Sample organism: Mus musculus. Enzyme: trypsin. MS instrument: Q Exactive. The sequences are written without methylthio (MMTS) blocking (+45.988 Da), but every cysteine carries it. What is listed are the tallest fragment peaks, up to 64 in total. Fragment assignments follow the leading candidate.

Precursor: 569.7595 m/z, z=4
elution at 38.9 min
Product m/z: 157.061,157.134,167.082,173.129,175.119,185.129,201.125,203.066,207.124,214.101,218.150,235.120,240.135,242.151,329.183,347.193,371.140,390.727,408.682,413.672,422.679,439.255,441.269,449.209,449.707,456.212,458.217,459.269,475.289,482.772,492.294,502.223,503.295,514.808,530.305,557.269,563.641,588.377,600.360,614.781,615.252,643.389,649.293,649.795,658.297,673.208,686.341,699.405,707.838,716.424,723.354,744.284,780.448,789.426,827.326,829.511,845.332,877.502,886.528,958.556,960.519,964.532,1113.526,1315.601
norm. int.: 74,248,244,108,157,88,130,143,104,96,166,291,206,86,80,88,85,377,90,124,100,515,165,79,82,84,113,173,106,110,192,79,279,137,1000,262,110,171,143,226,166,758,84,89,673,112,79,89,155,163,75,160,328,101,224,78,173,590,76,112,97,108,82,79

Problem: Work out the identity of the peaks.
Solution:
175.119: y_1 +R
459.269: y_4 +NIG
530.305: y_5 +A
643.389: y_6 +I
780.448: y_7 +H
390.727: y_7++
877.502: y_8 +P
439.255: y_8++
964.532: y_9 +S
482.772: y_9++
1113.526: y_10 +C
557.269: y_10++
614.781: y_11++ +D
1315.601: y_12 +S
658.297: y_12++
707.838: y_13++ +V
649.293: y_12-H2O++
371.140: b_3-H2O
744.284: b_6-NH3
845.332: b_7-NH3
422.679: b_7-H2O++
157.134: int IA-CO
173.129: int TV-CO
185.129: int IA
201.125: int TV
203.066: int SD
207.124: int PH-CO
235.120: int PH
649.795: y_12-H2O++ 13C

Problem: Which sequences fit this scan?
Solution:
#1 QMEKDETVSDCSPHIANIGR - confident

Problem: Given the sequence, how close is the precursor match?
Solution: Referenced to the computed m/z of 569.7581, the error is +2.5 ppm.

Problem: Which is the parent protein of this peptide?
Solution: F-actin-capping protein subunit beta (Capzb, P47757), residues 196 to 215.